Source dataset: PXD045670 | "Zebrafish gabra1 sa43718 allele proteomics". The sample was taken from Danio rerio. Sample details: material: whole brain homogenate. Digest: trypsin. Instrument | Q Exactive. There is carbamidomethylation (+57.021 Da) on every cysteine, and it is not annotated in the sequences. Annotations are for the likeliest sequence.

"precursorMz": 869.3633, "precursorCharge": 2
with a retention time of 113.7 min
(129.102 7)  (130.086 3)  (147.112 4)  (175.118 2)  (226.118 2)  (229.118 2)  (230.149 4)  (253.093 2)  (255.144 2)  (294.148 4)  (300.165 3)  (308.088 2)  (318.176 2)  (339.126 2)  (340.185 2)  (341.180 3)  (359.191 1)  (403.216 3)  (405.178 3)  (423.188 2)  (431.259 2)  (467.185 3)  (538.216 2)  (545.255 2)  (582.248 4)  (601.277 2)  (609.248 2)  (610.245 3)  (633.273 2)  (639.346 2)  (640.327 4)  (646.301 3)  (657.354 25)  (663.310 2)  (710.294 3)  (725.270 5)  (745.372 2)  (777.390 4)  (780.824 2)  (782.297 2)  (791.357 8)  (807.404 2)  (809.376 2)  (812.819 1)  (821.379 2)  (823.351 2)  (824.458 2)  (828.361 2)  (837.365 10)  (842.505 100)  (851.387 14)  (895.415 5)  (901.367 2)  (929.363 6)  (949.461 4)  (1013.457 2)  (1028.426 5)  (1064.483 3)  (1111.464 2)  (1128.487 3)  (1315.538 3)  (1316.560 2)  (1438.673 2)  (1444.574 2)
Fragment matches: {"147.112": "y1", "294.148": "y2", "423.188": "y3", "538.216": "y4", "609.248": "y5", "710.294": "y6", "809.376": "y7", "1013.457": "y9", "1128.487": "y10", "633.273": "y11^2+", "812.819": "y14^2+", "229.118": "b2", "610.245": "b5", "725.270": "b6", "782.297": "b7", "929.363": "b8", "1028.426": "b9", "1315.538": "b12", "1444.574": "b13", "129.102": "y1-18", "130.086": "y1-17", "230.149": "y2-64", "359.191": "y3-64", "405.178": "y3-18", "545.255": "y5-64", "646.301": "y6-64", "745.372": "y7-64", "791.357": "y7-18", "949.461": "y9-64", "1064.483": "y10-64", "601.277": "y11-64^2+", "780.824": "y14-64^2+", "1111.464": "b10-18", "582.248": "a5", "901.367": "a8", "837.365": "p-64^2+"}
Leading candidate: IDEDHDGFVTADEM(ox)K - 90%
Elemental formula: C72H108N18O30S | Theoretical neutral mass: 1736.7199 Da | Explained intensity: 37% | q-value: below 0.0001 | Source protein: Calumenin-B (calub, Q7SXV9) | Location: 80-94 | Organism: Danio rerio | Residues whose order the peaks leave open: E3-D4